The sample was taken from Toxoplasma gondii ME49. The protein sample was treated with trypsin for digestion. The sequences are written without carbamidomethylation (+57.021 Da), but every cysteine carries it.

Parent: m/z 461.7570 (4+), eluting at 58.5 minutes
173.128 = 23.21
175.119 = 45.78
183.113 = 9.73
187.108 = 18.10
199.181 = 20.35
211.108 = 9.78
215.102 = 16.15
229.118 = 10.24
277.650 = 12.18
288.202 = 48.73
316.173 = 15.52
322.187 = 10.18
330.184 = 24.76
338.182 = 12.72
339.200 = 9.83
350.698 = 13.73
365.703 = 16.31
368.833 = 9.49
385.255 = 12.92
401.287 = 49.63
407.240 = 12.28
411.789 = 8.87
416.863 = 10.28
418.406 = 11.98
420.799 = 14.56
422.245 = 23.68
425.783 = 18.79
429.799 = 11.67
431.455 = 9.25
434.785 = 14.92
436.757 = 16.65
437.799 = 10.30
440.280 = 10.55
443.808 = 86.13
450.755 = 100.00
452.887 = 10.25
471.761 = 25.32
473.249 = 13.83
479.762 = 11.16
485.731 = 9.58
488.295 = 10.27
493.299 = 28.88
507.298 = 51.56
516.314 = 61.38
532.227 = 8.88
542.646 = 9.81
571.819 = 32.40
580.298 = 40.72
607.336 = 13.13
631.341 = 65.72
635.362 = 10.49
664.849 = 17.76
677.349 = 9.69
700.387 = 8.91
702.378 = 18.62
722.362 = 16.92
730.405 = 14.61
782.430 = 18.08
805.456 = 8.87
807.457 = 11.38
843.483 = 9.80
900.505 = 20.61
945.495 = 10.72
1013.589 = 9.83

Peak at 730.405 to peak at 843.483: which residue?
Between the peaks lies a gap of 113.078, matching leucine or isoleucine (L/I), for which the residue mass is 113.084.

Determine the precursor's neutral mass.
1842.999 Da, where the mass equals 4 times (m/z − 1.00728).

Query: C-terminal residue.
It is arginine (R).

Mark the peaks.
173.128 [a2], 175.119 [y1], 183.113 [b2-H2O], 229.118 [internal DL], 288.202 [y2], 316.173 [y5^2], 322.187 [internal HLA], 330.184 [b6^2], 338.182 [b3], 365.703 [b7^2], 401.287 [y3], 422.245 [b8^2], 450.755 [b9^2], 507.298 [b10^2], 516.314 [y4], 571.819 [b11^2], 607.336 [b12^2], 631.341 [y5], 664.849 [b13^2], 702.378 [y6], 722.362 [b14^2], 730.405 [b7], 843.483 [b8], 900.505 [b9], 1013.589 [b10]

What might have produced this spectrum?
SIHLAHALGLEADDLLR, probability 99%
Probable second peptide in the scan: LLDVYFFANKR (3+), giving 488.295 [y4], 635.362 [y5], 782.430 [y6], 945.495 [y7]